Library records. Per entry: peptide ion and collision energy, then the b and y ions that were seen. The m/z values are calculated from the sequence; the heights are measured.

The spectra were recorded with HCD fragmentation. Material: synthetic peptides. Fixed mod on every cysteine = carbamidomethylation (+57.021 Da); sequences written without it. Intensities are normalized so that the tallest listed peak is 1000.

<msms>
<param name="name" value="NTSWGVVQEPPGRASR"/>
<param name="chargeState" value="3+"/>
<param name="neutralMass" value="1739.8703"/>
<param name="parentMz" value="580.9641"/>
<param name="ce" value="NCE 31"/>
<mz_array>175.119 216.098 303.130 322.185 333.188 370.712 435.233 499.262 548.797 598.331 626.841 643.363 719.881 740.416 763.397 813.921 869.459 997.517 1096.586</mz_array>
<intensity_array>90 290 40 10 20 340 50 150 440 170 1000 20 580 120 630 30 20 10 20</intensity_array>
<ion>"y1" "b2" "b3" "y6 2+" "y3" "y7 2+" "y8 2+" "y9 2+" "y10 2+" "y11 2+" "y12 2+" "y6" "y13 2+" "y7" "y14 2+" "y15 2+" "y8" "y9" "y10"</ion>
</msms>

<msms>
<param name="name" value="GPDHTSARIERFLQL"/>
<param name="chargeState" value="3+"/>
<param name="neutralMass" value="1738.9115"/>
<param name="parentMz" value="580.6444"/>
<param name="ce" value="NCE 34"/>
<mz_array>132.102 155.081 260.160 270.108 407.167 411.696 508.215 532.760 537.825 573.343 616.859 667.383 684.344 735.912 740.886 793.426 804.916 805.457 841.952 918.541</mz_array>
<intensity_array>100 260 40 140 70 40 40 20 30 50 300 970 20 1000 30 870 20 50 10 60</intensity_array>
<ion>"y1" "b2" "y2" "b3" "b4" "b8 2+" "b5" "b10 2+" "y8 2+" "y9 2+" "y10 2+" "y11 2+" "b12 2+" "y12 2+" "b13 2+" "y13 2+" "b14 2+" "y6" "y14 2+" "y7"</ion>
</msms>

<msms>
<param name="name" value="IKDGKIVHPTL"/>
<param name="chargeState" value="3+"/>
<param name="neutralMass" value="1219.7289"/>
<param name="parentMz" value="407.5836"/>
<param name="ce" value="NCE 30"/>
<mz_array>132.102 233.150 242.186 271.668 328.211 330.202 357.213 414.235 432.769 446.274 467.261 490.282 542.330 545.324 554.330 566.330 679.414 754.482 864.530 891.541 979.557</mz_array>
<intensity_array>430 330 240 40 50 1000 290 120 190 370 150 150 180 350 600 170 140 40 40 80 70</intensity_array>
<ion>"y1" "y2" "b2" "b5 2+" "b6 2+" "y3" "b3" "b4" "y8 2+" "b8 2+" "y4" "y9 2+" "b5" "b10 2+" "y10 2+" "y5" "y6" "b7" "y8" "b8" "y9"</ion>
</msms>